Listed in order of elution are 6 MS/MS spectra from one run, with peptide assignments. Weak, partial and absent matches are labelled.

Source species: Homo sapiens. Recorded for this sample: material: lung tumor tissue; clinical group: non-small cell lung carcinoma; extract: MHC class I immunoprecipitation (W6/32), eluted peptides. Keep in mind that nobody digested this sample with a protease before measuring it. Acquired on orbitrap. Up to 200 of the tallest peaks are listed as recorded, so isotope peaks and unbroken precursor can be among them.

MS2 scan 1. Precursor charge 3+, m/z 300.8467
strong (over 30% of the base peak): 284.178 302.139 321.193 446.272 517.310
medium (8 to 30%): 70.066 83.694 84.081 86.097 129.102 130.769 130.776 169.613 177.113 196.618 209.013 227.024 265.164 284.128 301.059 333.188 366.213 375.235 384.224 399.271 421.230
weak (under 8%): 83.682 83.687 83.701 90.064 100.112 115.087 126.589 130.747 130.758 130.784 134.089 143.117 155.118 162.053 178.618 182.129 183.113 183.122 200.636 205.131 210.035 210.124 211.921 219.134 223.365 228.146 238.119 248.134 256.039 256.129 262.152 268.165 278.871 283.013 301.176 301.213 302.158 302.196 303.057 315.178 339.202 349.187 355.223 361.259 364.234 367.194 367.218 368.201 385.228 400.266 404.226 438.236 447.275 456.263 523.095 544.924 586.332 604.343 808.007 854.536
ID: KAPSAARSL 0.99
Bond coverage: 5 of 8
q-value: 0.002
Residues the ladder does not order: K1-P3, S8-L9
Ions assigned: 70.07 -> imm(P), 84.08 -> imm(K-NH3), 86.10 -> imm(L/I), 182.13 -> b2-H2O, 183.11 -> b2-NH3, 219.13 -> y2, 238.12 -> APS-H2O internal, 256.13 -> APS internal, 315.18 -> ARS internal, 333.19 -> b7-NH3++, 366.21 -> b4-H2O, 367.19 -> b4-NH3, 367.22 -> b4-H2O isotope, 375.24 -> y3, 384.22 -> b4, 385.23 -> b4 isotope, 438.24 -> b5-NH3, 446.27 -> y4, 447.28 -> y4 isotope, 517.31 -> y5, 586.33 -> y6-H2O, 604.34 -> y6

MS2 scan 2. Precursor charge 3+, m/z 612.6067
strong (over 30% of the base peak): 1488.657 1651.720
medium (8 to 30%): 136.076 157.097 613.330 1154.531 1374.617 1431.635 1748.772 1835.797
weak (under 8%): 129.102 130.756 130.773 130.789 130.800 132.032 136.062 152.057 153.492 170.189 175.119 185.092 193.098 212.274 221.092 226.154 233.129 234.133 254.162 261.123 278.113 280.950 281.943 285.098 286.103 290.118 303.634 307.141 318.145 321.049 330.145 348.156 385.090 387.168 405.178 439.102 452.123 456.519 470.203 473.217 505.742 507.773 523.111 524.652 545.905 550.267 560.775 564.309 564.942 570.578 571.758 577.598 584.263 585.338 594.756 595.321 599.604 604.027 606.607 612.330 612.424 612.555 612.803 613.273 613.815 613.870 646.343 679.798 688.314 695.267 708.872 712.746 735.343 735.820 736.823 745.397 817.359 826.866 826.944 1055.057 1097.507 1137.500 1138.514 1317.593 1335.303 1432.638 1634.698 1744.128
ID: SPYGGGYGSGGGSGGYGSRR 0.90
Bond coverage: 10 of 19
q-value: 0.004
Residues the ladder does not order: G10-R19
Ions assigned: 136.08 -> imm(Y), 157.10 -> a2, 175.12 -> y1, 185.09 -> b2, 193.10 -> YG-CO internal, 221.09 -> YG internal, 233.13 -> PY-CO internal, 234.13 -> PY-CO internal isotope, 261.12 -> PY internal, 278.11 -> YGG internal, 318.15 -> PYG internal, 330.15 -> b3-H2O, 348.16 -> b3, 387.17 -> b4-H2O, 405.18 -> b4, 505.74 -> y11++, 606.61 -> p-H2O+++, 735.82 -> y17-H2O++, 817.36 -> y18-H2O++, 1097.51 -> y12, 1137.50 -> y13-NH3, 1138.51 -> y13-NH3 isotope, 1154.53 -> y13, 1317.59 -> y14, 1374.62 -> y15, 1431.64 -> y16, 1432.64 -> y16 isotope, 1488.66 -> y17, 1634.70 -> y18-NH3, 1651.72 -> y18, 1748.77 -> y19, 1835.80 -> p

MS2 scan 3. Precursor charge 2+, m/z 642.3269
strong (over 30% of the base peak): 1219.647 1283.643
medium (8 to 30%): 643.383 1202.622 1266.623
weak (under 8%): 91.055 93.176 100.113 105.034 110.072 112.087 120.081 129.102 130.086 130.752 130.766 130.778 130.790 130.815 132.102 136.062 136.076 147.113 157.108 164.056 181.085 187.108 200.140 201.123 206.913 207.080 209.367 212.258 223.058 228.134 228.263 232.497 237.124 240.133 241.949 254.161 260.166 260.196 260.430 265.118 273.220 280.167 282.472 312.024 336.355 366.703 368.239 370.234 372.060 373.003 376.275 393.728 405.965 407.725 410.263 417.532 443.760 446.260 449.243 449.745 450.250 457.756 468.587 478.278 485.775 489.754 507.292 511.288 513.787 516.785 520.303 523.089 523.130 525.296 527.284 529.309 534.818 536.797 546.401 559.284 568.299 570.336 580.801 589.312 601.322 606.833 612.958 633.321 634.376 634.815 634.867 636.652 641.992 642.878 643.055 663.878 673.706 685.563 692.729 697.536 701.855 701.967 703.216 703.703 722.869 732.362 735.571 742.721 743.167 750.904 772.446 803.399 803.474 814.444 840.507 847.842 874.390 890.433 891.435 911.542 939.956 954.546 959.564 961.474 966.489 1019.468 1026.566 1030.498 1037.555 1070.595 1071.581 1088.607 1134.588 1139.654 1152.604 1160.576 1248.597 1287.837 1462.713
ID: RPRHQGVM[+15.9949]VGM 0.55; else another sequence or form 0.45
Ions assigned: 110.07 -> imm(H), 112.09 -> imm(R-NH3), 207.08 -> y2, 254.16 -> b2, 366.70 -> b6++, 407.73 -> b7-NH3++, 410.26 -> b3, 489.75 -> b8++, 529.31 -> b4-H2O, 559.28 -> b10-NH3++, 633.32 -> p-H2O++, 814.44 -> b7-NH3, 874.39 -> y8, 961.47 -> b8-NH3, 966.49 -> y9-CH4SO, 1030.50 -> y9, 1070.60 -> b10-CH4SO, 1134.59 -> b10, 1283.64 -> p

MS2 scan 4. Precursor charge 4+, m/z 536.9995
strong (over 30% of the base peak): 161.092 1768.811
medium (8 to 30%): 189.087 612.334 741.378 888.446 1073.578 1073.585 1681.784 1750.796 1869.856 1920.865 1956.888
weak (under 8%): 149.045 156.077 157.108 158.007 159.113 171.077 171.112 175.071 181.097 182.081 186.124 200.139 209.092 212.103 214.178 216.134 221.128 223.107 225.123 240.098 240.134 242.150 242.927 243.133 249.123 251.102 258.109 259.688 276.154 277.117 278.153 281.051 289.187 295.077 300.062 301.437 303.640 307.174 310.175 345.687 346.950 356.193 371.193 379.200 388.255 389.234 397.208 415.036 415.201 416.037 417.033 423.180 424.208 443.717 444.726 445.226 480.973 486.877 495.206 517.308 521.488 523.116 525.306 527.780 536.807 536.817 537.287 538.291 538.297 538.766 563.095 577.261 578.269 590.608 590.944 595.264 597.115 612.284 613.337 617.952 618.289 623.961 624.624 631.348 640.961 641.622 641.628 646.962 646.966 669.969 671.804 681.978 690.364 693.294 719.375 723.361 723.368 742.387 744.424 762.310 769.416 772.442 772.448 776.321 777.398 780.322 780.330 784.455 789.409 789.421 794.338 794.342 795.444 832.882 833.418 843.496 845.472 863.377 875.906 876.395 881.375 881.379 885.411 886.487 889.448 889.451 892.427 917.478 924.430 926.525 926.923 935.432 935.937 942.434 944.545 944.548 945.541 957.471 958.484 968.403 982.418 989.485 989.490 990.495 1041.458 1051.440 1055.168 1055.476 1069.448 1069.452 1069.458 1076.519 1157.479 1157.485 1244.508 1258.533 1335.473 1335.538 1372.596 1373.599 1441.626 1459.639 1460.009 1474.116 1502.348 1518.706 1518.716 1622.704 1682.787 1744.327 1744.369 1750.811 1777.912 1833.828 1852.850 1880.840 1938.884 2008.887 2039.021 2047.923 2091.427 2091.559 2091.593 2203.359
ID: TSSTSYNRGDSTFESKSYK 0.99
Bond coverage: 14 of 18
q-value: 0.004
Residues the ladder does not order: N7-D10, Y18-K19
Ions assigned: 161.09 -> a2, 171.08 -> b2-H2O, 175.07 -> SS internal, 189.09 -> b2, 216.13 -> SK internal, 221.13 -> TF-CO internal, 223.11 -> SY-CO internal, 249.12 -> TF internal, 251.10 -> SY internal, 258.11 -> b3-H2O, 277.12 -> FE internal, 310.18 -> y2, 371.19 -> y6++, 379.20 -> y3-H2O, 397.21 -> y3, 444.73 -> y7++, 445.23 -> y7++ isotope, 525.31 -> y4, 538.77 -> y9++, 612.33 -> y5, 613.34 -> y5 isotope, 623.96 -> y16+++, 681.98 -> y18+++, 723.37 -> y6-H2O, 741.38 -> y6, 742.39 -> y6 isotope, 832.88 -> y14-NH3++, 875.91 -> y15-H2O++, 876.40 -> y15-NH3++, 888.45 -> y7, 889.45 -> y7 isotope, 889.45 -> y7 isotope, 926.92 -> y16-NH3++, 935.43 -> y16++, 935.94 -> y16++ isotope, 989.49 -> y8, 1041.46 -> a10, 1051.44 -> b10-H2O, 1069.46 -> b10, 1076.52 -> y9, 1518.72 -> y13, 1681.78 -> y14, 1682.79 -> y14 isotope, 1750.80 -> y15-H2O, 1768.81 -> y15, 1869.86 -> y16, 1938.88 -> y17-H2O, 1956.89 -> y17

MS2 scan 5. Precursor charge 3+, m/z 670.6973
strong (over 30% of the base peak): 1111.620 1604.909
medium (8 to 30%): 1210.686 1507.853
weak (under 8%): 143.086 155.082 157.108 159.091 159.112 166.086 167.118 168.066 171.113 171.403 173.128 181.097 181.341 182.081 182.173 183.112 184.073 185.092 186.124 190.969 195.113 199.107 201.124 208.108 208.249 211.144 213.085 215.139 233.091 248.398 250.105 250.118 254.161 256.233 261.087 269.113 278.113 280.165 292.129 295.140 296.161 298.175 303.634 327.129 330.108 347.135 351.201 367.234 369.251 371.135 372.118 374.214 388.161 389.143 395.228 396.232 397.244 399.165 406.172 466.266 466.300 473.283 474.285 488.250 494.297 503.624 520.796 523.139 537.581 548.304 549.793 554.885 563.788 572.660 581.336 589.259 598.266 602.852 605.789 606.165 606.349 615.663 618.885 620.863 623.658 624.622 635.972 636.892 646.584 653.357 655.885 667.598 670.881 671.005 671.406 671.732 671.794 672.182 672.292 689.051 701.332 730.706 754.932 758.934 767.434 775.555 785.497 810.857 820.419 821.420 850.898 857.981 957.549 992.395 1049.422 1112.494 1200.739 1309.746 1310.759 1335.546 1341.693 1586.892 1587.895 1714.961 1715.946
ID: NYQPPTVVPGGDLAKVQRA 0.90
Bond coverage: 10 of 18
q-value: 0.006
Residues the ladder does not order: N1-Y2, P5-T6, P9-G10, G11-D12, L13-K15, Q17-A19
Ions assigned: 155.08 -> PG internal, 167.12 -> PP-CO internal, 171.11 -> PT-CO internal, 173.13 -> TV-CO internal, 181.10 -> PT-H2O internal, 183.11 -> TV-H2O internal, 195.11 -> PP internal, 199.11 -> PT internal, 201.12 -> TV internal, 250.12 -> a2, 261.09 -> b2-NH3, 278.11 -> b2, 280.17 -> PTV-H2O internal, 292.13 -> YQ internal, 296.16 -> PPT internal, 298.18 -> PTV internal, 327.13 -> PGGD internal, 374.21 -> y3, 388.16 -> b3-H2O, 389.14 -> b3-NH3, 395.23 -> PPTV internal, 396.23 -> PPTV internal isotope, 397.24 -> PTVV internal, 406.17 -> b3, 473.28 -> y4, 474.29 -> y4 isotope, 494.30 -> PPTVV internal, 785.50 -> y7, 857.98 -> y17-H2O++, 957.55 -> y9, 1111.62 -> y11, 1210.69 -> y12, 1309.75 -> y13, 1310.76 -> y13 isotope, 1507.85 -> y15, 1586.89 -> y16-H2O, 1587.90 -> y16-H2O isotope, 1604.91 -> y16, 1714.96 -> y17-H2O

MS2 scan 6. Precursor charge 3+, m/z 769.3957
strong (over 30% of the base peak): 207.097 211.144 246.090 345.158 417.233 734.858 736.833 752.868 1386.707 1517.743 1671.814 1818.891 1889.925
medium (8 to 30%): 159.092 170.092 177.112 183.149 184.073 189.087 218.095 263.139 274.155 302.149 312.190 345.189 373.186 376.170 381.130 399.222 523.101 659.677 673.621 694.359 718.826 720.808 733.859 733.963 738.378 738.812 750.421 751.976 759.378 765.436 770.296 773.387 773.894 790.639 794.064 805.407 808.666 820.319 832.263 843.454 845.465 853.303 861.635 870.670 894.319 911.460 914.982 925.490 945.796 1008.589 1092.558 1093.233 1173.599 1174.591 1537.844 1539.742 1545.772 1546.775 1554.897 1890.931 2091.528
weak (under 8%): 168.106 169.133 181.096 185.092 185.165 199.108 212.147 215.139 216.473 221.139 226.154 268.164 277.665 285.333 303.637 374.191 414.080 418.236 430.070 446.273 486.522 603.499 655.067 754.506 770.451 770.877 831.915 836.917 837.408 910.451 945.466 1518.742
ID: NMVPFPRLHFFMPGFAPLTS 0.90
Bond coverage: 8 of 19
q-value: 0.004
Residues the ladder does not order: N1-M2, P4-F11, P13-G14, P17-L18, T19-S20
Ions assigned: 189.09 -> y2-H2O, 207.10 -> y2, 218.10 -> a2, 246.09 -> b2, 302.15 -> PGF internal, 312.19 -> PLT internal, 345.16 -> b3, 373.19 -> PGFA internal, 374.19 -> PGFA internal isotope, 376.17 -> FMP internal, 399.22 -> y4-H2O, 417.23 -> y4, 418.24 -> y4 isotope, 759.38 -> b12++, 945.47 -> b16++, 1386.71 -> b11, 1517.74 -> b12, 1518.74 -> b12 isotope, 1671.81 -> b14, 1818.89 -> b15, 1889.93 -> b16, 1890.93 -> b16 isotope